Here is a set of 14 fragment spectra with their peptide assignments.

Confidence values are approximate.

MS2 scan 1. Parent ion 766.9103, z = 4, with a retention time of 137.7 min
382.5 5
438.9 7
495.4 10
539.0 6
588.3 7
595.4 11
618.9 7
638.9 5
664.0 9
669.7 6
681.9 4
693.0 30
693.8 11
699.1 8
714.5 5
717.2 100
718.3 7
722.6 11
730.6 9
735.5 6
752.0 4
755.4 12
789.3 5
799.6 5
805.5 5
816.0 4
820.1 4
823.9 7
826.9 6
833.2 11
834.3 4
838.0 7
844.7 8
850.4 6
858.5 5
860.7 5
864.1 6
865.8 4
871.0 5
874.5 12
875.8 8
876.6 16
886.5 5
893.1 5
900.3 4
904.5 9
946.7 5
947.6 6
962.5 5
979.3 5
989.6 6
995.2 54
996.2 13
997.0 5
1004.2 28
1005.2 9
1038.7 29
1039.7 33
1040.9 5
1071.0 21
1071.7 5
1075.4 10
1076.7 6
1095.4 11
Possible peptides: {"(+229.16)-FFAPAILSPNLFQLTPHHTDPQTSR": "highly likely, 90%"}
Peak identities: b7^2+ 495.4; b3 595.4; y17^3+ 664.0; y18^3+ 693.0; y19^3+ 730.6; y14^2+ 833.2; b6-H2O 858.5; b6 876.6; b7 989.6; y17^2+ 995.2; y18^2+ 1038.7; b8 1076.7; y19^2+ 1095.4

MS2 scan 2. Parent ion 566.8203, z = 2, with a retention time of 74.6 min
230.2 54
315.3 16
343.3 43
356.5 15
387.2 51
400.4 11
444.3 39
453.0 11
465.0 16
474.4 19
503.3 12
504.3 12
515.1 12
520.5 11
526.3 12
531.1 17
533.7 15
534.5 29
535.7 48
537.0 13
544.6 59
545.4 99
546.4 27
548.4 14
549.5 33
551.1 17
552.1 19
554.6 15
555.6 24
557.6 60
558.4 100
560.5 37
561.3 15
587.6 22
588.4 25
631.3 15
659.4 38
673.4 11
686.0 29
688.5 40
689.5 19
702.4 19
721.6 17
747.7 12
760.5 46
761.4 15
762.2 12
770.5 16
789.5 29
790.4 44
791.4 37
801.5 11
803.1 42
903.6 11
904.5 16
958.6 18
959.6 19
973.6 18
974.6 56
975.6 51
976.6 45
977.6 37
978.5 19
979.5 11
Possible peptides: {"(+229.16)-LMAGASPTR": "almost certain, 99%"}
Peak identities: a1 315.3; b1 343.3; b2 474.4; b3 545.4; b3 isotope 546.4; parent-H2O^2+ 557.6; y6 588.4; y7 659.4; b5 673.4; b6 760.5; b6 isotope 761.4; y8 790.4; b8 958.6

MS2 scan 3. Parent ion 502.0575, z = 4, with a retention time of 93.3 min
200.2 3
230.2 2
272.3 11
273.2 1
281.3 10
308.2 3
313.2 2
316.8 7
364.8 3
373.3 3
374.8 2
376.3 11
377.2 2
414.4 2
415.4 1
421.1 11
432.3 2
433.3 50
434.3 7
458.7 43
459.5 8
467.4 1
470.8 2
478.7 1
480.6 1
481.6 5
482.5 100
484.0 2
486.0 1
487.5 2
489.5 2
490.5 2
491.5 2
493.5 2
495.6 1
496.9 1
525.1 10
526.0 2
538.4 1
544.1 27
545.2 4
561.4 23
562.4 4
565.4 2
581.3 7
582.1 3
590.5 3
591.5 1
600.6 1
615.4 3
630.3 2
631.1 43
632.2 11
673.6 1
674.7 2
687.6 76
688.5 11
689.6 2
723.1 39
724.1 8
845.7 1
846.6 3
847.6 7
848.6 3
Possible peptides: {"(+229.16)-K(+229.16)MQDTVVLAQGK(+229.16)": "almost certain, 99%"}
Peak identities: y3^2+ 281.3; y4^2+ 316.8; y5^2+ 373.3; y1 376.3; y1 isotope 377.2; y2 433.3; y2 isotope 434.3; y3 561.4; y3 isotope 562.4; b6^2+ 581.3; y4-NH3 615.4; b7^2+ 631.1; b8^2+ 687.6; b9^2+ 723.1; b3 846.6

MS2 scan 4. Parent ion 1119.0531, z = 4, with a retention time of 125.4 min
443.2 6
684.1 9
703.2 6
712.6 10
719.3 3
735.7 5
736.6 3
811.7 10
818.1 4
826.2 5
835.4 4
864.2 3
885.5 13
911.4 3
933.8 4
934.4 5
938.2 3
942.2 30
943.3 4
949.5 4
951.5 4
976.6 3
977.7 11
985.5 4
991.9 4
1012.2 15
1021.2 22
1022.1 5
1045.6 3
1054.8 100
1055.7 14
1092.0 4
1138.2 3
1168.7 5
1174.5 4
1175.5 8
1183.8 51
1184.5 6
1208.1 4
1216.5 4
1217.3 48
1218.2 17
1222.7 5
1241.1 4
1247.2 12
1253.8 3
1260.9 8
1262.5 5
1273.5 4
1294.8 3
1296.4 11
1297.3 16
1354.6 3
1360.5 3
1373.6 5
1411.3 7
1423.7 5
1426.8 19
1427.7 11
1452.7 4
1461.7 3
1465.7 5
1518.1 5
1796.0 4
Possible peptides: {"(+229.16)-RGDVIDYSSSGVSTNDASPLDPITEEDEK(+229.16)SDQSGSK(+229.16)": "highly likely, 90%"}
Peak identities: b11^2+ 684.1; y9^2+ 712.6; b6 885.5; b16^2+ 942.2; y13^2+ 949.5; b17^2+ 977.7; b18-H2O^2+ 1012.2; b18^2+ 1021.2; y15^2+ 1054.8; y17^2+ 1168.7; b21^2+ 1183.8; y18^2+ 1217.3; b9 1222.7; b31^3+ 1247.2; y19^2+ 1260.9; y8 1294.8; y20^2+ 1296.4; y9 1423.7; b12 1465.7

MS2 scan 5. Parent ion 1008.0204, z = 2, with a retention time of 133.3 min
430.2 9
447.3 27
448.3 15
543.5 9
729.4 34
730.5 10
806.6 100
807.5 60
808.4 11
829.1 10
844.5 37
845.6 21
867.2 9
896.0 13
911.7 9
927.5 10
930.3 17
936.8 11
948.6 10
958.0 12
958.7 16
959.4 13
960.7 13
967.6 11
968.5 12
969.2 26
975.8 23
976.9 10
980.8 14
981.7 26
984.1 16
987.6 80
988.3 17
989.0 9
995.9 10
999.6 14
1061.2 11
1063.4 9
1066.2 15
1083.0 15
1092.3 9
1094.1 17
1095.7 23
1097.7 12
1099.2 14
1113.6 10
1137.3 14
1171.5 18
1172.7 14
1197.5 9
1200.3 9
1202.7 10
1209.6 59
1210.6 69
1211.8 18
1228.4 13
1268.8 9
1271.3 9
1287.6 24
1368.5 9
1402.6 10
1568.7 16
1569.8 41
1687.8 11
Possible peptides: {"(+229.16)-VTIADDYSDPFDAK(+229.16)": "almost certain, 99%"}
Peak identities: b2 430.2; y2 447.3; b3 543.5; b5 729.4; b5 isotope 730.5; y5 806.6; y5 isotope 807.5; b6 844.5; b6 isotope 845.6; y8 1171.5; y8 isotope 1172.7; b9 1209.6; b12 1568.7

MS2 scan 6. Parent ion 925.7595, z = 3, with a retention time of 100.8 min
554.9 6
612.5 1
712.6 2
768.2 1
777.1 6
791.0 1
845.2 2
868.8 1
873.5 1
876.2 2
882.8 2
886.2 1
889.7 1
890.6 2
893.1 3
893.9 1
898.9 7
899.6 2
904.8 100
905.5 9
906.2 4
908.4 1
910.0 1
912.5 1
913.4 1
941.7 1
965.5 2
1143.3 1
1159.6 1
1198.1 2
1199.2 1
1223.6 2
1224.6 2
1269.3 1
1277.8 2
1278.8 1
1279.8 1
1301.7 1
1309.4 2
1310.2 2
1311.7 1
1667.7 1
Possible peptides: {"(+229.16)-SQM(+15.99)TQEASDEAEDMK(+229.16)EAMNR": "highly likely, 90%"}
Peak identities: y14-H2O^2+ 904.8

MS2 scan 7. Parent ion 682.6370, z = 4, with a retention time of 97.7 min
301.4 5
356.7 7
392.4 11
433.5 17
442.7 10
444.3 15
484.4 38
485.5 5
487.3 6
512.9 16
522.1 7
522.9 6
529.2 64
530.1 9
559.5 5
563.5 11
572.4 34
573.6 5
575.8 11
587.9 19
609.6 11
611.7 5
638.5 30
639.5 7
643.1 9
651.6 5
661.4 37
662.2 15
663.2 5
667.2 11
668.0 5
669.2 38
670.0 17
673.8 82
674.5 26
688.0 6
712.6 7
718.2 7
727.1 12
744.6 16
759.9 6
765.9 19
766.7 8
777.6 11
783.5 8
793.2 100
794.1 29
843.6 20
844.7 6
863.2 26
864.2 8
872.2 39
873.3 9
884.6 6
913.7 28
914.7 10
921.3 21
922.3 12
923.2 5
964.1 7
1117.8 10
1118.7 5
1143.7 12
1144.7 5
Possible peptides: {"(+229.16)-VTGPQATTGTPLVTMRPASQAGK(+229.16)": "almost certain, 99%"}
Peak identities: a1 301.4; y2 433.5; y7^2+ 444.3; y13^3+ 529.2; b10^2+ 572.4; y9^2+ 587.9; y10^2+ 638.5; y11^2+ 688.0; b13-H2O^2+ 718.2; b13^2+ 727.1; y12^2+ 744.6; b14^2+ 777.6; b6 783.5; y13^2+ 793.2; y15-H2O^2+ 863.2; y15^2+ 872.2; b7 884.6; y16-H2O^2+ 913.7; b16^2+ 921.3; y17-H2O^2+ 964.1; b10 1143.7; b10 isotope 1144.7

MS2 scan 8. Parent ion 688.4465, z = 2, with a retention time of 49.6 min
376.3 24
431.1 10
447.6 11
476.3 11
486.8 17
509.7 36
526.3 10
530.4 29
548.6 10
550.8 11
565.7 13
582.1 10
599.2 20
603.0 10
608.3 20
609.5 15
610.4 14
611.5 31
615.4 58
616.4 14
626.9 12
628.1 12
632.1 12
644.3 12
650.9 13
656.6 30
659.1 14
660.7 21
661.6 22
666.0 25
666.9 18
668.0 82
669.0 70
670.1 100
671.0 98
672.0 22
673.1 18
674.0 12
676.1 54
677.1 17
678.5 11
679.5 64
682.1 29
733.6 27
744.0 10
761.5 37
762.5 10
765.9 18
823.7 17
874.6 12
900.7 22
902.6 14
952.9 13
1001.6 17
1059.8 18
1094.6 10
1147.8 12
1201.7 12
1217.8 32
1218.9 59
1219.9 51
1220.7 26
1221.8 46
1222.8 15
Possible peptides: {"(+229.16)-SSK(+229.16)PAAK(+229.16)": "highly likely, 90%"}
Peak identities: y1 or a2 376.3; y5^2+ 486.8; y6^2+ 530.4; y4 615.4; y4 isotope 616.4; parent-H2O^2+ 679.5; a3 733.6; b3 761.5; b3 isotope 762.5; y6 1059.8

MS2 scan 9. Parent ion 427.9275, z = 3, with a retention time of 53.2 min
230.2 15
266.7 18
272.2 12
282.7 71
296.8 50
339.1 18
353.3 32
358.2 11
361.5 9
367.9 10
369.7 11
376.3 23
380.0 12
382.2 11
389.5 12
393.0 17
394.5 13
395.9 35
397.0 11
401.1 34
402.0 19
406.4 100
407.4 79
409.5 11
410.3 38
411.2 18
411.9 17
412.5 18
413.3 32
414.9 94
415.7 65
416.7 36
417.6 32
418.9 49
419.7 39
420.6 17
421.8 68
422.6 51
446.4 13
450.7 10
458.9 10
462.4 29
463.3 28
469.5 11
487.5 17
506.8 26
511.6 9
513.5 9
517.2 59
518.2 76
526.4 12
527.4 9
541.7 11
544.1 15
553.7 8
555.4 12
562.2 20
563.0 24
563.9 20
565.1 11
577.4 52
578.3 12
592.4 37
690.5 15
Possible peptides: {"(+229.16)-QPHLNSK(+229.16)": "highly likely, 95%"}
Peak identities: b3^2+ 296.8; b4^2+ 353.3; b1 358.2; y1 376.3; b5^2+ 410.3; y3 577.4; y3 isotope 578.3; b3 592.4; y4 690.5

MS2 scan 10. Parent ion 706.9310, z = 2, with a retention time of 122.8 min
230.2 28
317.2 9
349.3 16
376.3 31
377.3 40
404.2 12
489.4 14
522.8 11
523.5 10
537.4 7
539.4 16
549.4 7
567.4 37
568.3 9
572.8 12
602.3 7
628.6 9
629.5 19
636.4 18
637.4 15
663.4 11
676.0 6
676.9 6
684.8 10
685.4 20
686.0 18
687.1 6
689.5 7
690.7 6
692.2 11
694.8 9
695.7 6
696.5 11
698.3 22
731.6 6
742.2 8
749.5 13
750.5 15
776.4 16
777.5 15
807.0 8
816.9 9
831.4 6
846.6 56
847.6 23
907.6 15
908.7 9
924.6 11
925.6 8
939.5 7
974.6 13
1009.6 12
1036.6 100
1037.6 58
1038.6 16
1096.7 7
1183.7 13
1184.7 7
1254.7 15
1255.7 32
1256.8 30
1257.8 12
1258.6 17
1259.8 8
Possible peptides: {"(+229.16)-SSYPIFIK(+229.16)": "almost certain, 99%"}
Peak identities: b1 317.2; y1 or a2 376.3; b2 404.2; y2 489.4; a3 539.4; b3-H2O 549.4; b3 567.4; b3 isotope 568.3; y3 636.4; y4-H2O 731.6; y4 749.5; y5 846.6; y5 isotope 847.6; b6 924.6; b6 isotope 925.6; y6 1009.6; y7 1096.7

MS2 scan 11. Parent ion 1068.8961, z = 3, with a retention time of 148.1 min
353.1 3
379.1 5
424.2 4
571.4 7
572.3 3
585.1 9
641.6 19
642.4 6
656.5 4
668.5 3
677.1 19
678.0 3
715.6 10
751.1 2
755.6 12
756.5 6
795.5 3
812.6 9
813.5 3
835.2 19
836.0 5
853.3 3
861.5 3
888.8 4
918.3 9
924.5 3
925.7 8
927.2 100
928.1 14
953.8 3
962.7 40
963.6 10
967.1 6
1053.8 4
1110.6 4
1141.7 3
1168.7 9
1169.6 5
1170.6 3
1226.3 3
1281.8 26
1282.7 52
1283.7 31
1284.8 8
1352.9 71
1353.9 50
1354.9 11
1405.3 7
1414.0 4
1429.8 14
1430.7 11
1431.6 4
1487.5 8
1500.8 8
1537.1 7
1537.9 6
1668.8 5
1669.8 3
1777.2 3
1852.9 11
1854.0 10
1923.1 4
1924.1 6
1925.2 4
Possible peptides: {"(+229.16)-ILEAVGLQDIAPSPAAFPNFEDSTLFGR": "almost certain, 99%"}
Peak identities: y3 379.1; b9^2+ 585.1; b10^2+ 641.6; b4 656.5; b11^2+ 677.1; y12^2+ 715.6; y13^2+ 751.1; b5 755.6; b5 isotope 756.5; y7 795.5; b6 812.6; b6 isotope 813.5; y15^2+ 835.2; b15^2+ 853.3; b16^2+ 888.8; y17-H2O^2+ 918.3; y8 924.5; b7 925.7; y17^2+ 927.2; y18^2+ 962.7; b8 1053.8; b9 1168.7; b9 isotope 1169.6; b10 1281.8; y11 1282.7; y11 isotope 1283.7; b11 1352.9; b11 isotope 1353.9; b25^2+ 1414.0; y12 1429.8; y12 isotope 1430.7; b26^2+ 1487.5; y13 1500.8; b13 1537.1; b13 isotope 1537.9; y15 1668.8; y15 isotope 1669.8; y17 1852.9; y17 isotope 1854.0; b17 1923.1; y18 1924.1; y18 isotope 1925.2

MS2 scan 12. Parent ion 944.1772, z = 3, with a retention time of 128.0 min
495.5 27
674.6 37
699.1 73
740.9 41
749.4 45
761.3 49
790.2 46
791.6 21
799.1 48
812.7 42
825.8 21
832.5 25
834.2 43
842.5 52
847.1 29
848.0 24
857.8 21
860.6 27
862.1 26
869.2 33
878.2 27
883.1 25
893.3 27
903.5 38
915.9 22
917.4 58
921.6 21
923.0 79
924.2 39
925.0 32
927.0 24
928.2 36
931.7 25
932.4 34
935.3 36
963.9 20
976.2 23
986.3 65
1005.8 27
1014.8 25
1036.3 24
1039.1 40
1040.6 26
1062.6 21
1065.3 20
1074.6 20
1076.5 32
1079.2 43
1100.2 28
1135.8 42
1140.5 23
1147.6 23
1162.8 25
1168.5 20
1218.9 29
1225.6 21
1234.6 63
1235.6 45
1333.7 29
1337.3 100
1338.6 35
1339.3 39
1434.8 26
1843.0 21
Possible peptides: {"(+229.16)-VSSEK(+229.16)PYFTVSAESGELLVSSR": "almost certain, 99%"}
Peak identities: b5^2+ 495.5; y6 674.6; b8^2+ 699.1; b9^2+ 749.4; y15^2+ 791.6; b10^2+ 799.1; b11^2+ 842.5; y8 860.6; b12-H2O^2+ 869.2; b12^2+ 878.2; y17^2+ 921.6; b14^2+ 986.3; b15-H2O^2+ 1005.8; b15^2+ 1014.8; y10 1076.5; b16^2+ 1079.2; y18^2+ 1100.2; b17^2+ 1135.8; y11 1147.6; y12 1234.6; y12 isotope 1235.6; y13 1333.7; y14 1434.8

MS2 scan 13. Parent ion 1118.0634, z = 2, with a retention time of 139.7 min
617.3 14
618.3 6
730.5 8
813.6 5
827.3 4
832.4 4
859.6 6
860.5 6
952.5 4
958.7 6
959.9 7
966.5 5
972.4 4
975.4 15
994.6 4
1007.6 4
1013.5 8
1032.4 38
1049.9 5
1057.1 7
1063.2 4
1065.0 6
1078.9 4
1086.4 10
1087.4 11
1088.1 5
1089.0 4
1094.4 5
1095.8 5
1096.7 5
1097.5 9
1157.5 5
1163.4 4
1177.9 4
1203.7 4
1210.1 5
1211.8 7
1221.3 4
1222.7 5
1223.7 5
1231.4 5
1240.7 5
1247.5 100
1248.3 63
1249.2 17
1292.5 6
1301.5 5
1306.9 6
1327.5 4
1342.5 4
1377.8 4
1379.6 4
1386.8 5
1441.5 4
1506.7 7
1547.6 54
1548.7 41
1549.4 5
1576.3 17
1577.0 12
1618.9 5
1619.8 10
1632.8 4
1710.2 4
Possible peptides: {"(+229.16)-DC(+57.02)VMMFTYVELPSGK(+229.16)": "highly likely, 90%"}
Peak identities: y4 617.3; y4 isotope 618.3; y5 730.5; y6 859.6; y7 958.7; b6 1013.5; a7 1086.4; b7-NH3 1097.5; y9 1222.7; y9 isotope 1223.7; b11 1618.9

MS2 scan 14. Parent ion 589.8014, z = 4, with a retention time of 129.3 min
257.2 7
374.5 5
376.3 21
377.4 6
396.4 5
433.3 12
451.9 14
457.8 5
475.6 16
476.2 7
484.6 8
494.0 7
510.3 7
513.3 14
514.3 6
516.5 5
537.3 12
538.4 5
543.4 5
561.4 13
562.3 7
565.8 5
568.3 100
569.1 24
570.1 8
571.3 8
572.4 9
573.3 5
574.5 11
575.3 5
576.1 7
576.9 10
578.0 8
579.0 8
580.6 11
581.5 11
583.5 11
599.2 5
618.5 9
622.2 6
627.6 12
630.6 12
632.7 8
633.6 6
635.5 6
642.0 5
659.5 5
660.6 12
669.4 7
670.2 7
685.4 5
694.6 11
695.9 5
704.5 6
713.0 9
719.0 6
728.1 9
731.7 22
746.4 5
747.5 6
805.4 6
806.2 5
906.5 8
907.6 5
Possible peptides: {"(+229.16)-SSSPASWSC(+57.02)FQPGLC(+57.02)VK(+229.16)": "almost certain, 99%"}
Peak identities: y1 376.3; y1 isotope 377.4; y6^2+ 451.9; y3 635.5; b5 659.5; y9^2+ 669.4; y10^2+ 713.0; b11^2+ 728.1; b6 746.4

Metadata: The sample material stems from Homo sapiens. On-bead tryptic digestion of proximity-labeled proteins, TMT 11-plex labeling, high-pH reversed-phase fractionation into eight fractions; nanoLC C18 50 cm, Orbitrap Fusion with multinotch SPS-MS3 quantitation. The enzyme used for digestion was trypsin. The peptide ions were fragmented by CID; the mass spectrometer was Orbitrap Fusion. MS2 resolution: low (0.5 m/z tolerance).